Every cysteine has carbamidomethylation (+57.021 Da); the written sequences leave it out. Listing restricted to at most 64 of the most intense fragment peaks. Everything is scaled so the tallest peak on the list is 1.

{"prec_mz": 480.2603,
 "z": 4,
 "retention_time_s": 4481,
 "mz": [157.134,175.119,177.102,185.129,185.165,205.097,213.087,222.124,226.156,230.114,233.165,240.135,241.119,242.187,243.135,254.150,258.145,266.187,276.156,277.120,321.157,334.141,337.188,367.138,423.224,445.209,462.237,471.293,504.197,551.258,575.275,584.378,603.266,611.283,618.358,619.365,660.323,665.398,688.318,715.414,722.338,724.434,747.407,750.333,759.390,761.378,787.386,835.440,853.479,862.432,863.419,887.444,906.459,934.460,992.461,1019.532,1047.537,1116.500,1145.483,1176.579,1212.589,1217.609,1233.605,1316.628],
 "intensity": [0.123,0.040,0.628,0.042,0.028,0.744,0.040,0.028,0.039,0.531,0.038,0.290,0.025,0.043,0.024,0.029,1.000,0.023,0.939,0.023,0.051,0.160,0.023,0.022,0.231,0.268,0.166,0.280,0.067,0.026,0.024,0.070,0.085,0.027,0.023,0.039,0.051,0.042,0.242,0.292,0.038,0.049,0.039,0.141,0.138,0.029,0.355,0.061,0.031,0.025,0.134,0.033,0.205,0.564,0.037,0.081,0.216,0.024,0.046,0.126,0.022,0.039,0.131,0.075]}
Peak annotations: 230.11 is y2; 471.29 is y4; 584.38 is y5; 185.13 is b2; 551.26 is b5; 688.32 is b6; 787.39 is b7; 934.46 is b8; 1047.54 is b9; 1176.58 is b10; 1233.61 is b11; 213.09 is y2-17; 724.43 is y7-18; 853.48 is y8-18; 157.13 is a2; 660.32 is a6; 759.39 is a7; 906.46 is a8; 367.14 is int. NDH; 504.20 is int. NDHH
Possible sequences:
  ALNDHHVFLEGTLLKPN, 99%
Molecular formula: C87H136N24O25
Mass error: +0.6 ppm
Explained intensity: 35%
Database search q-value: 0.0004
Neutral mass: 1917.012 Da
Termini: one end was not made by the enzyme

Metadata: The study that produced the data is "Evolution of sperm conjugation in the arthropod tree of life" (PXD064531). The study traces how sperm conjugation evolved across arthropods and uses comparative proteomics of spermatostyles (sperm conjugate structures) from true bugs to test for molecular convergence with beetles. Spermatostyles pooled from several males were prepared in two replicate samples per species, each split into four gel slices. The sample: organism: Cuerna striata; material: spermatostyles (pooled from several males); extract: SDS-PAGE gel slice, in-gel tryptic digest; fraction: gel slice 3. Proteolysis was carried out with trypsin. Source instrument: Orbitrap Fusion Lumos.